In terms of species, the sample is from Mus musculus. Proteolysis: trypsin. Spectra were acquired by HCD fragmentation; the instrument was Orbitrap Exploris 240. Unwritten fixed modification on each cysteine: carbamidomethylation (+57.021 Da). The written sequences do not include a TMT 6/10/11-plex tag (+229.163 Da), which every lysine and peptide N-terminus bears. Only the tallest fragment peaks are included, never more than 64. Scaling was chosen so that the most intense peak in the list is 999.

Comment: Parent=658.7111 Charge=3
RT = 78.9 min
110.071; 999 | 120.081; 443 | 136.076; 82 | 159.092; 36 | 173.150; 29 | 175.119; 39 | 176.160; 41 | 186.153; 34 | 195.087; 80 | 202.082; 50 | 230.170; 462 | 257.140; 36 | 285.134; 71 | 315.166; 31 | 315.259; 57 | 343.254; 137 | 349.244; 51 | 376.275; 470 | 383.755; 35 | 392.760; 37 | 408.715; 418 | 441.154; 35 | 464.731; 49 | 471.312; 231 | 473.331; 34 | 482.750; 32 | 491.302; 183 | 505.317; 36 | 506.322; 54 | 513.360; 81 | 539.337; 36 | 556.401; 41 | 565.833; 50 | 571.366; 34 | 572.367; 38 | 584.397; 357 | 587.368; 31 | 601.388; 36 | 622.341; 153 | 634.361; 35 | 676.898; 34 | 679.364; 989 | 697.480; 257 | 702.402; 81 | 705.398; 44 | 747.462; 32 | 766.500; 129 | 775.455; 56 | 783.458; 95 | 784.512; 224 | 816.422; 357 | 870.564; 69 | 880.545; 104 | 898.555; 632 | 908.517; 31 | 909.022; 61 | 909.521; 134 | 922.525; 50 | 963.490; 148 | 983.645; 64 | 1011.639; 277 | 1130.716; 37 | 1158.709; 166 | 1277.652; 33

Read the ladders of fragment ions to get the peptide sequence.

Taking the precursor at m/z 658.7111 with its charge of 3+, we get a neutral mass of 1973.111 Da.

From a start of water plus a proton (19.018), the y ions read from the C-terminal end:
y1 376.275: +357.257 = K(+229.16)
y2 491.302: +115.027 = D
y3 622.341: +131.039 = M
y4 679.364: +57.023 = G
y5 816.422: +137.058 = H
y6 963.490: +147.068 = F
y(n) 1277.652: +314.162 = a gap, not read here
How far from the last y ion to MH+? 696.47 = a gap, not read here

From a start of one proton (1.007), the b ions read from the N-terminal end:
b1 343.254: +342.247 = L/I with the terminal +229.16
b2 471.312: +128.058 = Q
b3 584.397: +113.085 = L/I
b4 697.480: +113.083 = L/I
b5 784.512: +87.032 = S
b6 898.555: +114.043 = N
b7 1011.639: +113.084 = L/I
b8 1158.709: +147.070 = F

For the matched peptide, LQLLSNLFHGMDK, the calculated mass is 1973.117 Da. These steps cannot tell L from I.

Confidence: confident, 99%
Identified fragments:
ion	m/z
imm H	110.071
y(4)	679.364
b(6)	898.555
y(1)	376.275
tag ion	230.170
imm F	120.081
y(5)++	408.715
b(3)	584.397
y(5)	816.422
b(7)	1011.639
b(4)	697.480
b(2)	471.312
b(5)	784.512
y(2)	491.302
b(8)	1158.709
y(3)	622.341
y(6)	963.490
b(1)	343.254
b(5)-H2O	766.500
b(6)-H2O	880.545
internal HG	195.087
internal FH	285.134
a(6)	870.564
a(7)	983.645
a(1)	315.259
internal SN	202.082
a(3)	556.401
a(8)	1130.716
internal FH-CO	257.140
internal HGMD	441.154
b(10)++	676.898
y(9)	1277.652
internal LSN	315.166
Likely interfering peptide: LLDGFFIRPFYK/3 at m/z 658.73, with y(2) 539.337, b(3) 571.366, b(5) 775.455, y(4) 783.458, b(6) 922.525